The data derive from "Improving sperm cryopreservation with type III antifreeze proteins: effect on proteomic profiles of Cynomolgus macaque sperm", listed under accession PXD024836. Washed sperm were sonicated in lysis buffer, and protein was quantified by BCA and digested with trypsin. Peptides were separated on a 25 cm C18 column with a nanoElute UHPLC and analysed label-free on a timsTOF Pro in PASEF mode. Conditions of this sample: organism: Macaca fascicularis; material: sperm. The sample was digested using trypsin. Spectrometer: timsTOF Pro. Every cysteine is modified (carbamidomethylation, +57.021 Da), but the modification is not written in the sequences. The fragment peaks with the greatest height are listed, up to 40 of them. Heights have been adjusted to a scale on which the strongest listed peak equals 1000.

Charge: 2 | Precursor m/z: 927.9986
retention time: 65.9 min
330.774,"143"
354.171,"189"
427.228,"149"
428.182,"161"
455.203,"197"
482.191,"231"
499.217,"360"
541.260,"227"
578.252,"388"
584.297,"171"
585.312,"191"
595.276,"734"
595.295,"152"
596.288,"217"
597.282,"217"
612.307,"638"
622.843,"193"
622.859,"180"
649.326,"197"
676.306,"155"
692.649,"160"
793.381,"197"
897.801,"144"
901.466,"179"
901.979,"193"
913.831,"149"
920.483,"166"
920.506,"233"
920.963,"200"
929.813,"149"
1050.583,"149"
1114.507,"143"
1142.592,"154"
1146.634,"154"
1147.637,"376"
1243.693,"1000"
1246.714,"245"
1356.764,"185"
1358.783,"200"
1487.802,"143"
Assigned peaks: y10 at 1146.634; y11 +P at 1243.693; y12 +L at 1356.764; b5 at 428.182; b6 +A at 499.217; b7 +L at 612.307; b6-NH3 at 482.191; b7-NH3 at 595.276
Match: AANNGALPPDLSYIVLAR (possible, 60%)